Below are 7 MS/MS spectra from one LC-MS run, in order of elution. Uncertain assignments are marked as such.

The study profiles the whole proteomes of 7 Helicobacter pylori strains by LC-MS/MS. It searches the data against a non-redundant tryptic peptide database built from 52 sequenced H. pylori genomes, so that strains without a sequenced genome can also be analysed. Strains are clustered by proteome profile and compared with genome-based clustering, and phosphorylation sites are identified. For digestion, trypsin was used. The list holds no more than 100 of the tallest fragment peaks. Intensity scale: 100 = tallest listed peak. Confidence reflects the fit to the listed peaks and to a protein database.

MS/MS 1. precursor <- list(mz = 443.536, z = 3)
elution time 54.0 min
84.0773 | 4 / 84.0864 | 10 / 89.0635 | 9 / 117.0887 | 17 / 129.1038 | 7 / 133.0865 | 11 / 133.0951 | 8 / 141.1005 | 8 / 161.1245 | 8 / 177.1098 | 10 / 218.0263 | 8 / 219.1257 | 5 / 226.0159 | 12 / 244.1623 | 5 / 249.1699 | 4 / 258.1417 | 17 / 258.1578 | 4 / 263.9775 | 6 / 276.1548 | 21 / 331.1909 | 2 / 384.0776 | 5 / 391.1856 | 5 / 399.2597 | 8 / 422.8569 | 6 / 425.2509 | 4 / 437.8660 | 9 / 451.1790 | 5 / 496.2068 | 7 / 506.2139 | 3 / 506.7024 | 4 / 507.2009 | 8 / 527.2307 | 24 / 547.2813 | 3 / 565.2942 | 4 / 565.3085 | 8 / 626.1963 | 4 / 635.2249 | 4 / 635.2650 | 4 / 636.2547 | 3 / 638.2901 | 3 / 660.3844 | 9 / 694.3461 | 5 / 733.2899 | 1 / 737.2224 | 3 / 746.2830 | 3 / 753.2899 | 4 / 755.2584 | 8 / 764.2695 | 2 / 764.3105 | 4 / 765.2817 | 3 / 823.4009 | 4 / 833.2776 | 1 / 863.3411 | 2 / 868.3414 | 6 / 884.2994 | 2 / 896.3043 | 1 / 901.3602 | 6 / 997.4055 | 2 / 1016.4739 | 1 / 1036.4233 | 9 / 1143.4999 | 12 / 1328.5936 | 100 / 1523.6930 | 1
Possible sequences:
1. [Carbamidomethyl]-KIEHEEDDEK, 75%
2. K[Carbamidomethyl]IEHEEDDEK, 5%
3. KIE[Carbamidomethyl]HEEDDEK, 5%
Ion assignments, assuming the first:
* 129.10 = y1-H2O
* 141.10 = b2-H2O++
* 258.14 = y2-H2O
* 276.15 = y2
* 391.19 = y3
* 437.87 = prec-NH3+++
* 451.18 = y7++
* 506.21 = y4
* 506.70 = y8-H2O++
* 507.20 = y8-NH3++
* 527.23 = b8++
* 565.31 = b4
* 635.27 = y5
* 694.35 = b5
* 746.28 = y6-H2O
* 764.31 = y6
* 823.40 = b6
* 901.36 = y7
* 1036.42 = b8-NH3
* 1143.50 = y9

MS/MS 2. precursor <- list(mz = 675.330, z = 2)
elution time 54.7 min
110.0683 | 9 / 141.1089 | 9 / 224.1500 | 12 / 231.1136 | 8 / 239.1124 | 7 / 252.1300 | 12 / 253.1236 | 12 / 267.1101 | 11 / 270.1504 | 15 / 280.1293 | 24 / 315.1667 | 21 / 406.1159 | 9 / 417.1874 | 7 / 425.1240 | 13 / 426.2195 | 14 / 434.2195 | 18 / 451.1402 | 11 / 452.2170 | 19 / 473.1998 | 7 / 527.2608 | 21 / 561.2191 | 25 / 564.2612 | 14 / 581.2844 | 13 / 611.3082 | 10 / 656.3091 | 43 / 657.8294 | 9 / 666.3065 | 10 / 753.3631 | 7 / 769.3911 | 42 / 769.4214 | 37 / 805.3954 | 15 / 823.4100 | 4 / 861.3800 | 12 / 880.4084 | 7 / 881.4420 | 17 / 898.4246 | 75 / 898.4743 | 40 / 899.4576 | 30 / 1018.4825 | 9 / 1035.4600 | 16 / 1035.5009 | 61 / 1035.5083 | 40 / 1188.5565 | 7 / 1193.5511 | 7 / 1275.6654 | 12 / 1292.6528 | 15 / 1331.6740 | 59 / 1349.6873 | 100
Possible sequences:
1. [Carbamidomethyl]-EKHELETHNR, 30%
2. EK[Carbamidomethyl]HELETHNR, 30%
3. E[Carbamidomethyl]KHELETHNR, 15%
Ion assignments, assuming the first:
* 315.17 = b2
* 426.22 = y3
* 434.22 = b3-H2O
* 452.22 = b3
* 527.26 = y4
* 656.31 = y5
* 769.39 = y6
* 805.40 = b6-H2O
* 823.41 = b6
* 898.42 = y7
* 1018.48 = y8-NH3
* 1035.50 = y8

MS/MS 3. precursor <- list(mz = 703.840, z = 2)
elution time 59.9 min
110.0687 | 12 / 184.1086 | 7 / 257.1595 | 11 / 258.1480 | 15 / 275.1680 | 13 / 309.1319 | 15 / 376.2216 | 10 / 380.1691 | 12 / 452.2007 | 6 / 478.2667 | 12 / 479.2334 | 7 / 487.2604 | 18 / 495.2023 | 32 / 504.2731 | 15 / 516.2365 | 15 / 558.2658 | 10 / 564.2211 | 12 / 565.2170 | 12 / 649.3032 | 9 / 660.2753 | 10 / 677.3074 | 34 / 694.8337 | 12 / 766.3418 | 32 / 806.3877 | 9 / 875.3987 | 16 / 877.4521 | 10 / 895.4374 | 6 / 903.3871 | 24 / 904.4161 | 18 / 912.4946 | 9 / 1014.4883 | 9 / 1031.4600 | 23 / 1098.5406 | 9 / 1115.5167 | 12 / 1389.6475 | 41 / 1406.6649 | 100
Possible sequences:
1. [Carbamidomethyl]-NHADSLAHQTQK, 65%
2. NH[Carbamidomethyl]ADSLAHQTQK, 10%
Ion assignments, assuming the first:
* 110.07 = H immonium
* 257.16 = y2-H2O
* 258.15 = y2-NH3
* 275.17 = y2
* 309.13 = b2
* 376.22 = y3
* 380.17 = b3
* 452.20 = b8++
* 487.26 = y4-NH3
* 495.20 = b4
* 504.27 = y4
* 516.24 = b9++
* 564.22 = b5-H2O
* 677.31 = b6-H2O
* 694.83 = prec-H2O++
* 766.34 = b7
* 912.49 = y8
* 1031.46 = b9
* 1098.54 = y10
* 1406.66 = prec

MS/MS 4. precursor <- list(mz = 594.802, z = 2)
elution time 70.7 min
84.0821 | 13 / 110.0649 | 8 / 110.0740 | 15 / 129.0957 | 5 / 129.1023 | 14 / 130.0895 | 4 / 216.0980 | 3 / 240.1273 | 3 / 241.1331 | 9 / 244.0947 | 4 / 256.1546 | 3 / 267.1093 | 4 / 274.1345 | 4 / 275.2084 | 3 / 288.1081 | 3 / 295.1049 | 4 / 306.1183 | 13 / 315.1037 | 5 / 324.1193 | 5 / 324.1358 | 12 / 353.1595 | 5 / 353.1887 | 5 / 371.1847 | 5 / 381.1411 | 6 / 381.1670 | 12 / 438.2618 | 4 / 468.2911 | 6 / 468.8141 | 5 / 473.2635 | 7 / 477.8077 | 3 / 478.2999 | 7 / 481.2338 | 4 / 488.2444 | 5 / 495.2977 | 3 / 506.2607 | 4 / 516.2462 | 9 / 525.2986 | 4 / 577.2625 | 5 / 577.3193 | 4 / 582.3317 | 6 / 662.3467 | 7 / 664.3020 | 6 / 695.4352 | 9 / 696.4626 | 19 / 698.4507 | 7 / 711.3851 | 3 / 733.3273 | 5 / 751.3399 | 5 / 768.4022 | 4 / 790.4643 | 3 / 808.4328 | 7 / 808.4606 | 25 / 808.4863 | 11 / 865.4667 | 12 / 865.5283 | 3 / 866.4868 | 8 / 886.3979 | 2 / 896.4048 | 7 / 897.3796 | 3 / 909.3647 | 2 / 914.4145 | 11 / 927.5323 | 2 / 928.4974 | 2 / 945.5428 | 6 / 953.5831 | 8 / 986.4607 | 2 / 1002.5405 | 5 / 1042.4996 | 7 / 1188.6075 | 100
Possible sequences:
1. GE[Carbamidomethyl]HPSVSYKK, 35%
2. [Carbamidomethyl]-GEHPSVSYKK, 20%
3. GEH[Carbamidomethyl]PSVSYKK, 5%
Ion assignments, assuming the first:
* 84.08 = K-NH3 immonium
* 110.07 = H immonium
* 129.10 = y1-H2O
* 216.10 = a2
* 244.09 = b2
* 275.21 = y2
* 353.16 = a3
* 473.26 = y8++
* 525.30 = y4
* 664.30 = b6
* 733.33 = b7-H2O
* 751.34 = b7
* 808.46 = y7
* 896.40 = b8-H2O
* 914.41 = b8
* 928.50 = y8-NH3
* 1042.50 = b9
* 1188.61 = prec

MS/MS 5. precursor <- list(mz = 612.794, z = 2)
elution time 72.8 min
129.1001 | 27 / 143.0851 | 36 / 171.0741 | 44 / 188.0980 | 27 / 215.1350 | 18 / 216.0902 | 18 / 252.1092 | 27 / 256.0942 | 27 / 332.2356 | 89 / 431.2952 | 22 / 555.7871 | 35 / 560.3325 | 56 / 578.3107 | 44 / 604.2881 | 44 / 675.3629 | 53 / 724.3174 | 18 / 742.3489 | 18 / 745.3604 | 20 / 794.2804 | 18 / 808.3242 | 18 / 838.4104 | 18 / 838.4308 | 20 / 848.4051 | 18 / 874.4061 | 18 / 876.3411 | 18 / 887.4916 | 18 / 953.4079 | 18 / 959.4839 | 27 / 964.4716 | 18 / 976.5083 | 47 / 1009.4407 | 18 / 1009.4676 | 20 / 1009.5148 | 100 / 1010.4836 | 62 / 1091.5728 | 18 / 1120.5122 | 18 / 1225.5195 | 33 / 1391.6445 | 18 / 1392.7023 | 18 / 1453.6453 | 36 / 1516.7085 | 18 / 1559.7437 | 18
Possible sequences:
1. NTGNYDEVK[Carbamidomethyl]K, 70%
Ion assignments:
* 129.10 = y1-H2O
* 256.09 = b3-NH3
* 332.24 = y2
* 431.30 = y3
* 560.33 = y4
* 604.29 = prec-NH3++
* 675.36 = y5
* 794.28 = b7
* 838.43 = y6
* 876.34 = b8-NH3
* 1009.51 = y8

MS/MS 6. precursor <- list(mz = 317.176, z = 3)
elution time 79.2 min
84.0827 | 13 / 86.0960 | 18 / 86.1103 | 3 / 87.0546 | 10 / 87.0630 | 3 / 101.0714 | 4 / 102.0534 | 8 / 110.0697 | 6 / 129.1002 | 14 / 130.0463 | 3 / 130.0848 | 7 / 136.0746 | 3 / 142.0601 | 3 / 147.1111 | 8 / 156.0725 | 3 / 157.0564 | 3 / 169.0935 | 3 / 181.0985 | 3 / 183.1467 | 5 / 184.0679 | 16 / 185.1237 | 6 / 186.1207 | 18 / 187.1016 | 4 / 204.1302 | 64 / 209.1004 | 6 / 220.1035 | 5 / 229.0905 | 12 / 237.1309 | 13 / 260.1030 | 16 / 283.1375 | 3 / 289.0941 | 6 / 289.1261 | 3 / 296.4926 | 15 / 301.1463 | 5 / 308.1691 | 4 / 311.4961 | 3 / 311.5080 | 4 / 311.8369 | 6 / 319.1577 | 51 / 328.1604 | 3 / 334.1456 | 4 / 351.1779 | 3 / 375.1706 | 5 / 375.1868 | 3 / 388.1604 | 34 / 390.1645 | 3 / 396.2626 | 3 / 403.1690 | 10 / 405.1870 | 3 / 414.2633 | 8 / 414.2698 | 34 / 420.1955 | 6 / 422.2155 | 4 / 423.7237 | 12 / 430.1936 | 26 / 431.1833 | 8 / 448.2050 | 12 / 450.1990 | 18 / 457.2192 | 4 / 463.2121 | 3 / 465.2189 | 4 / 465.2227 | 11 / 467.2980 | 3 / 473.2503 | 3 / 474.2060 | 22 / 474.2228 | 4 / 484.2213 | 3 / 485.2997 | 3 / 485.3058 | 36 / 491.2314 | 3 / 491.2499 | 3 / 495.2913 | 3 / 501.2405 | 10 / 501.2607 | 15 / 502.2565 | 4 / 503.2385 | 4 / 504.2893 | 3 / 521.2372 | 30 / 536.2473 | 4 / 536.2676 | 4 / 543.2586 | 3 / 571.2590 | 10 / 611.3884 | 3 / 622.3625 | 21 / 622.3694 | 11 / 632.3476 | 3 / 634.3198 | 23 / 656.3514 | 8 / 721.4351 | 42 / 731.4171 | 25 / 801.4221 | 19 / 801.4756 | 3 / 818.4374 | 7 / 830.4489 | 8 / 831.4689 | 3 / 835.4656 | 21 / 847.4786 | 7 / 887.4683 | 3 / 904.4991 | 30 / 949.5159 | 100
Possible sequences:
1. [Carbamidomethyl]-GNVHAPIGK, 85%
Share of listed intensity explained: 38%
Cleavages seen: 7 of 8
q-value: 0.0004
Ion assignments:
* 86.10 = L/I immonium
* 87.05 = a1
* 110.07 = H immonium
* 129.10 = y1-H2O
* 130.08 = y1-NH3
* 147.11 = y1
* 204.13 = y2
* 229.09 = b2
* 308.17 = int(VHA)
* 311.51 = prec-NH3+++
* 328.16 = b3
* 351.18 = int(NVH)
* 414.27 = y4
* 422.22 = int(NVHA)
* 465.22 = b4
* 485.31 = y5
* 536.27 = b5
* 622.37 = y6
* 721.44 = y7
* 818.44 = y8-NH3
* 835.47 = y8
* 949.52 = prec

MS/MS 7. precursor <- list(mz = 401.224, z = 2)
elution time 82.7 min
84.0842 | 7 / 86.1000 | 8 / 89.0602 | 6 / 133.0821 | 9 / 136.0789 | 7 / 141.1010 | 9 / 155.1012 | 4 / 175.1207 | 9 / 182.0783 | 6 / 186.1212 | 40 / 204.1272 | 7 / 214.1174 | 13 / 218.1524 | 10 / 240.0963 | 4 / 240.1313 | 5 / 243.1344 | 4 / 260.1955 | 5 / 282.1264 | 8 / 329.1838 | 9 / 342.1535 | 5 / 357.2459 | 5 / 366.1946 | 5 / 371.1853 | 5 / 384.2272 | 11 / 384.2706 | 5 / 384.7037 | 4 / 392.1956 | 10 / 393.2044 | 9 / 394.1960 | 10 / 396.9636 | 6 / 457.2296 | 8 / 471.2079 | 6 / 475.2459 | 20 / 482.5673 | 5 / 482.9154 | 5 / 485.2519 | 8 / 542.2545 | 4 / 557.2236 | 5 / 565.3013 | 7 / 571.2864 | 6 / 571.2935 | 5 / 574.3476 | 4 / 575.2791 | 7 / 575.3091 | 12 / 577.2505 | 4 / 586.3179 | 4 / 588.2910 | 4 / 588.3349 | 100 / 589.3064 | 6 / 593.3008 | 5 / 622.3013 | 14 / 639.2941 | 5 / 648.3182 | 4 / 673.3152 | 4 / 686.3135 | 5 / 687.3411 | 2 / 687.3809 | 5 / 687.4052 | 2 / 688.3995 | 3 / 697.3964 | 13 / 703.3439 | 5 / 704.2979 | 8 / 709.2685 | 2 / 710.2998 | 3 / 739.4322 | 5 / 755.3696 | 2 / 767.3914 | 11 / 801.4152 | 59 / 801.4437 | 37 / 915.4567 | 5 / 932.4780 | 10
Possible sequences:
1. NVIEQAK, 30%
Ion assignments:
* 186.12 = a2
* 214.12 = b2
* 218.15 = y2
* 329.18 = y3-NH3
* 475.25 = y4
* 588.33 = y5
* 687.41 = y6
* 801.44 = prec